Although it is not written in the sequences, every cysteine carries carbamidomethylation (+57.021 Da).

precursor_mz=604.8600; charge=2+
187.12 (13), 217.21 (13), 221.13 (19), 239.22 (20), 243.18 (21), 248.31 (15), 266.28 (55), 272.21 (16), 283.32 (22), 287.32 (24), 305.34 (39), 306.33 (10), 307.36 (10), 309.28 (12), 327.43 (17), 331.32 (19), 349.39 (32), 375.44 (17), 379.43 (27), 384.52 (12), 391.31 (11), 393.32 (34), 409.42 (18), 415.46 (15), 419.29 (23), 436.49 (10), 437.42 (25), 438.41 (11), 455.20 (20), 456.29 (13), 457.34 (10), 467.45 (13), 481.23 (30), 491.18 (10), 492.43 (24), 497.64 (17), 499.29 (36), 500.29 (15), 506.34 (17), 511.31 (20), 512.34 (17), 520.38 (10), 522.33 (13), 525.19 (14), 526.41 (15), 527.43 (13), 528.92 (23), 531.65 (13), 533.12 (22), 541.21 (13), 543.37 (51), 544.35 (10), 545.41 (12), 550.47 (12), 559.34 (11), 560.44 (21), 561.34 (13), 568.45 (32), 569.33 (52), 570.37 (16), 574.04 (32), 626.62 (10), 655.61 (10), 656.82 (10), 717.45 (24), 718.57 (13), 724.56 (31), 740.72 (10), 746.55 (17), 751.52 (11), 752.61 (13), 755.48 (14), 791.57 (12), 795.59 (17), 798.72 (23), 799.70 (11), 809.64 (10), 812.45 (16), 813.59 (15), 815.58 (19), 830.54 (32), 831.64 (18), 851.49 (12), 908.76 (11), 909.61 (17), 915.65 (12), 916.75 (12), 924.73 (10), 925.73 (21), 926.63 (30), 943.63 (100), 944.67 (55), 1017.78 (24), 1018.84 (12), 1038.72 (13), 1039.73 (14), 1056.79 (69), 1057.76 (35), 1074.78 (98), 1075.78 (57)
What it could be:
1. K[Label:13C(6)]GTTCYLILK[Label:13C(6)]: 99%
Modifications: a heavy SILAC label on K1 and a heavy SILAC label on K10
Formula: C42[13C]12H93N13O15S
Calculated mass: 1207.7037 Da
Mass error: +1.4 ppm
From protein: Squalene synthase ERG9 (ERG9, P29704)
Measured neutral mass: 1207.705 Da
Fragment ions: 266.28 is y2; 379.43 is y3; 492.43 is y4; 655.61 is y5; 815.58 is y6; 916.75 is y7; 1017.78 is y8; 1074.78 is y9; 717.45 is b6; 830.54 is b7; 943.63 is b8; 1056.79 is b9; 248.31 is y2-H2O; 926.63 is b8-NH3; 1038.72 is b9-H2O; 718.57 is b6 iso1; 831.64 is b7 iso1; 944.67 is b8 iso1; 1018.84 is y8 iso1; 1057.76 is b9 iso1; 1075.78 is y9 iso1

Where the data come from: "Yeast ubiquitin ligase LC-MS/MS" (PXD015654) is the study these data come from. Sample from Saccharomyces cerevisiae. The study screens for substrates of the yeast ubiquitin ligase Hrt3 (F-box subunit of the SCF complex) by combining SILAC quantitative proteomics with Hrt3 overexpression and knockout. Light- and heavy-labelled cultures are mixed, and ubiquitin conjugates or total lysates are separated by SDS-PAGE into gel slices for LC-MS/MS. SILAC light/heavy Lys/Arg cultures mixed 1:1, glass-bead lysis under denaturing conditions, Ni-NTA enrichment of ubiquitin conjugates, 10% SDS-PAGE gel slices, in-gel trypsin digestion; LC-MS/MS on LTQ Orbitrap Velos. Protein cleavage by trypsin. Run on LTQ Orbitrap Velos, fragmented with CID. Fragment tolerance: 0.5 m/z.